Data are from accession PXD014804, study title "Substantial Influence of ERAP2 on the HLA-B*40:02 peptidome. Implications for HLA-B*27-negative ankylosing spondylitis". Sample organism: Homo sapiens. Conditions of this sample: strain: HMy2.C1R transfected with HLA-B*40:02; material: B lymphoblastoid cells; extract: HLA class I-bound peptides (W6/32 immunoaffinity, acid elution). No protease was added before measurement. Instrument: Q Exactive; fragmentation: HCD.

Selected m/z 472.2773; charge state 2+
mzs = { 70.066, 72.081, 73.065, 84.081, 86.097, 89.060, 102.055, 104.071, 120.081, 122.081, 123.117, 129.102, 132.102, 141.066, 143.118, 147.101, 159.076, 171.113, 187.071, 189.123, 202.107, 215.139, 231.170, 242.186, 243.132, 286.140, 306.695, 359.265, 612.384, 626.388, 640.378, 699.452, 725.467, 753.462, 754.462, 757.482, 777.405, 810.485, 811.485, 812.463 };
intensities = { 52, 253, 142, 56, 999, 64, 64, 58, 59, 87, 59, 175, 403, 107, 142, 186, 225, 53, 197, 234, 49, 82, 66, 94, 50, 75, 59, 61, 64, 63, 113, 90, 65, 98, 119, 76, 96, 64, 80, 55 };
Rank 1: DAVLGEKVL [possible] or GEDGLLKVL [unlikely]
Observed mass: 942.540 Da
Identified fragments under the best match: y1 132.102, y2 231.170, y3 359.265, y7 757.482, b2 187.071, b3 286.140, a2 159.076, AV-CO internal 143.118, AV internal 171.113, imm V 72.081, imm K-NH3 84.081, imm L/I 86.097, imm E 102.055